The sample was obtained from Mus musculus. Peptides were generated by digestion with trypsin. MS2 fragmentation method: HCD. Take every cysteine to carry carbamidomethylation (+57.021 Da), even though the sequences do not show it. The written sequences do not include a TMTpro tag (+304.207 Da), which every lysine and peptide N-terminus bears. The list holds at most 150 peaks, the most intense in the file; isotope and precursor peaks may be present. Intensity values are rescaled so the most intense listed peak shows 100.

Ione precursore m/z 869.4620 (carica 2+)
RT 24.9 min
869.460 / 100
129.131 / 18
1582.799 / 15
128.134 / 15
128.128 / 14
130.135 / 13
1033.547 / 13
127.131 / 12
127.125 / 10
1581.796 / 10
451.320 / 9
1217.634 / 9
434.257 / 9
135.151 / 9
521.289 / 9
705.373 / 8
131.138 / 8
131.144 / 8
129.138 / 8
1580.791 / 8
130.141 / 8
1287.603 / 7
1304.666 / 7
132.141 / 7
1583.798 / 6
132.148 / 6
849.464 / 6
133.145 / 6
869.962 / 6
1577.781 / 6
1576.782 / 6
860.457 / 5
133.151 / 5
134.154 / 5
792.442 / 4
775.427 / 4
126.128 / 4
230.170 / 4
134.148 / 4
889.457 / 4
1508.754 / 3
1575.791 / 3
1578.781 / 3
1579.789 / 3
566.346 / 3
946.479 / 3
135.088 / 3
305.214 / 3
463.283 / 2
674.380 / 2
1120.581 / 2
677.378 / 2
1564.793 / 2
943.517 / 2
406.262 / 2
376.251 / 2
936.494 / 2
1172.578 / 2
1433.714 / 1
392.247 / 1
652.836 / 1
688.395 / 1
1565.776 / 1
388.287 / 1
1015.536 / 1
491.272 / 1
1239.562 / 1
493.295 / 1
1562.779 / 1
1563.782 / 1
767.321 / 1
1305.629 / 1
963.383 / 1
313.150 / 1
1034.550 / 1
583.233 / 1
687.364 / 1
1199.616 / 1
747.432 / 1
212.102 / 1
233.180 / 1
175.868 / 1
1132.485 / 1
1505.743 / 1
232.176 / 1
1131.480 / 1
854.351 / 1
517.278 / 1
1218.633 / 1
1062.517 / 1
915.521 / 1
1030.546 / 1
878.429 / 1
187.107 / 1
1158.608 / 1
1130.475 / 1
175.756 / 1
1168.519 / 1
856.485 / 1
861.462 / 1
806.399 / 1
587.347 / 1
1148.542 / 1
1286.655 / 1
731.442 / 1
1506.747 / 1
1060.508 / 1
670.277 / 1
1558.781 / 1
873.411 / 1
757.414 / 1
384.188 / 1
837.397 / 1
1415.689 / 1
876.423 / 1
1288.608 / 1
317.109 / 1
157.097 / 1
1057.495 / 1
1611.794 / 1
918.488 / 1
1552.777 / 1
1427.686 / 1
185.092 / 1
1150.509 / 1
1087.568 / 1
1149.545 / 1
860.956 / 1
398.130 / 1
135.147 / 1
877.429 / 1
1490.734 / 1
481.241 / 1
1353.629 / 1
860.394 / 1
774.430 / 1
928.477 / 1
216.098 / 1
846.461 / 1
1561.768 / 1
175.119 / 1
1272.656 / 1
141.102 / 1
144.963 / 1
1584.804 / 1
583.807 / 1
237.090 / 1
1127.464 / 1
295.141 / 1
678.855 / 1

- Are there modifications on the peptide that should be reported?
  No modifications to list.

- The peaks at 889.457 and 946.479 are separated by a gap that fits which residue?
  Here the gap is 57.022, a match for glycine (G) with its residue mass of 57.021.

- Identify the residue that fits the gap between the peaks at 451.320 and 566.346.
  The match is aspartate (D): gap 115.026, residue mass 115.027.

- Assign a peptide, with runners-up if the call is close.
  ESPSPSGPEDK
Confidence in the match: 99%

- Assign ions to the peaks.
  - 451.32: y1
- 566.35: y2
- 792.44: y4
- 849.46: y5
- 936.49: y6
- 1033.55: y7
- 517.28: y7(2+)
- 1120.58: y8
- 1217.63: y9
- 1304.67: y10
- 652.84: y10(2+)
- 434.26: b1
- 521.29: b2
- 705.37: b4
- 889.46: b6
- 946.48: b7
- 1172.58: b9
- 1287.60: b10
- 677.38: y3-18
- 774.43: y4-18
- 918.49: y6-18
- 1015.54: y7-18
- 1199.62: y9-18
- 1286.66: y10-18
- 687.36: b4-18
- 928.48: b7-18
- 406.26: a1
- 493.30: a2
- 861.46: a6
- 860.46: parent-18(2+)
- 869.46: parent(2+)
- 157.10: internal-SP-28
- 185.09: internal-SP
- 583.23: internal-PSGPED
- 305.21: intact tag
- 126.13: reporter ion
- 127.13: reporter ion
- 127.13: reporter ion
- 128.13: reporter ion
- 128.13: reporter ion
- 129.13: reporter ion
- 129.14: reporter ion
- 130.14: reporter ion
- 130.14: reporter ion
- 131.14: reporter ion
- 131.14: reporter ion
- 132.14: reporter ion
- 132.15: reporter ion
- 133.15: reporter ion
- 133.15: reporter ion
- 134.15: reporter ion
- 134.15: reporter ion
- 135.15: reporter ion
- 135.15: reporter ion
- 860.96: parent-18(2+) M+1
- 869.96: parent(2+) M+1
- 1034.55: y7 M+1
- 1218.63: y9 M+1
- 1288.61: b10 M+1

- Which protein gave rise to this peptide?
  MAP7 domain-containing protein 1 (Map7d1, A2AJI0), residues 516 to 526.

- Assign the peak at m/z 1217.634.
  The m/z 1217.634 peak is y9, meaning the last 9 residues (PSPSGPEDK), charge 1+.